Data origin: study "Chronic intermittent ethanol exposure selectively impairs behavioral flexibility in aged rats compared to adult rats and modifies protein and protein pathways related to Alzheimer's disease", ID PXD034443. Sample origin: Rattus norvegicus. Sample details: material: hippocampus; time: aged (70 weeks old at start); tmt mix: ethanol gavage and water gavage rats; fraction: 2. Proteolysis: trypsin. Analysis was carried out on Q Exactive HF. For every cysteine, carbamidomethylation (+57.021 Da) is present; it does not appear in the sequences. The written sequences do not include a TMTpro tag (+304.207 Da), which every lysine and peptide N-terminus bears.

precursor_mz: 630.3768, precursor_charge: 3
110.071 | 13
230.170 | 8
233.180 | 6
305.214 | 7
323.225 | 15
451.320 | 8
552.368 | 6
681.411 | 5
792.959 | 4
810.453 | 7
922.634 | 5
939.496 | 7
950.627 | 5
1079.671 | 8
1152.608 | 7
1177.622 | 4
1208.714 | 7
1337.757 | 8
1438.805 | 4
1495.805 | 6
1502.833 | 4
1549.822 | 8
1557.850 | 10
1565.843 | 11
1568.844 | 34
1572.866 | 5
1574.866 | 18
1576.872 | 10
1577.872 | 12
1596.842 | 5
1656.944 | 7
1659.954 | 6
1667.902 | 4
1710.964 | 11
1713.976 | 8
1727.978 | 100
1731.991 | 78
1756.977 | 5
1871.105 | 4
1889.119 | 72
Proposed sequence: KNLDEETK
Certainty: good
PTMs: only the fixed ones
Theoretical neutral mass: 1888.1087 Da
Mass error: -0.1 ppm
Intensity explained: 25%
Cleavages seen: 5 of 7
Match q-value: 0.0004
From protein: Centrosomal protein of 164 kDa (Cep164, M0R9A9)
Location: 1760-1767
Precursor neutral mass: 1888.109 Da
Residues the ladder does not order: N2-D4
Annotated peaks: {"whole tag": 305.214, "y1": 451.320, "y2": 552.368, "y3": 681.411, "y4": 810.453, "b4": 1079.671, "y7": 1152.608, "b5": 1208.714, "b6": 1337.757, "b7": 1438.805, "precursor": 1889.119}